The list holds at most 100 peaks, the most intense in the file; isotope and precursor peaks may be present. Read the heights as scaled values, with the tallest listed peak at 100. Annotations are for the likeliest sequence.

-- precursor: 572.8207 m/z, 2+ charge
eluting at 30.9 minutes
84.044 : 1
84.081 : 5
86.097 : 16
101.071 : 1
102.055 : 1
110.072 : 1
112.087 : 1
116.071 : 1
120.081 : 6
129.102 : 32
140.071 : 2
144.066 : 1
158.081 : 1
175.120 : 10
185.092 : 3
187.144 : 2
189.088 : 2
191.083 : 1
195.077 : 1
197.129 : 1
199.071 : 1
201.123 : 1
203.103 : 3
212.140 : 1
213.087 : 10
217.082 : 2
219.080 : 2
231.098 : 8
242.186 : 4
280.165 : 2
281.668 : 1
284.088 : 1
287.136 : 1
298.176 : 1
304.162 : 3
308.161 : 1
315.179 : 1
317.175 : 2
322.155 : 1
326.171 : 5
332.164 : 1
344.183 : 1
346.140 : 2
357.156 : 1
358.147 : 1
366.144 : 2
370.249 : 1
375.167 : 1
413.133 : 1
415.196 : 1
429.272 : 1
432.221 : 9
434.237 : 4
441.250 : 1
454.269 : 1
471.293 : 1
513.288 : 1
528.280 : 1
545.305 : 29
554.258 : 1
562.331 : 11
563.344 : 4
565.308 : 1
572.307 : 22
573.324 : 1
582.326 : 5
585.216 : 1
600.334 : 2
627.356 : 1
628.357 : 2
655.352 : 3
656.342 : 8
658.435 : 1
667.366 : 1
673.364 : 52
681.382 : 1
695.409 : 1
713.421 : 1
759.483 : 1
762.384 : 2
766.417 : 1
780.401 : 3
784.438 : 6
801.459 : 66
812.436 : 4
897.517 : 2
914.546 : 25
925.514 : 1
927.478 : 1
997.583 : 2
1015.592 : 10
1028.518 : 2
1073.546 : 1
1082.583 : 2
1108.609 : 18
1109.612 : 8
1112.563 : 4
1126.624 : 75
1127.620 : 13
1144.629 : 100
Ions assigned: y1 +R = 175.120 | y2 +E = 304.162 | y3 +Q = 432.221 | y4 +L = 545.305 | y5 +Q = 673.364 | y6 +K = 801.459 | y7 +I = 914.546 | y8 +T = 1015.592 | b2 +ET = 231.098 | b3 +I = 344.183 | b5 +KQ = 600.334 | b6 +L = 713.421 | y2-NH3 = 287.136 | y3-NH3 = 415.196 | y4-NH3 = 528.280 | y5-H2O = 655.352 | y5-NH3 = 656.342 | y6-NH3 = 784.438 | y7-NH3 = 897.517 | y8-H2O = 997.583 | b2-H2O = 213.087 | b3-H2O = 326.171 | b4-H2O = 454.269 | b5-H2O = 582.326 | b6-H2O = 695.409 | a1 = 102.055 | a2 = 203.103 | precursor = 1144.629 | int. IK = 242.186 | int. TIKQ = 471.293 | imm(E-H2O) = 84.044 | imm(K-NH3) = 84.081 | imm(L/I) = 86.097 | imm(Q) = 101.071 | imm(R-NH3) = 112.087
Assignment: ETIKQLQER
Certainty: very strong
Not ruled out: none
Molecular formula: C48H85N15O17; Explained intensity: 60%

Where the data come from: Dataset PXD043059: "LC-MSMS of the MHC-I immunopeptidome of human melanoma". The sample was prepared from Homo sapiens. Measurement was carried out with no protease digestion. Tandem mass spectra were obtained on orbitrap.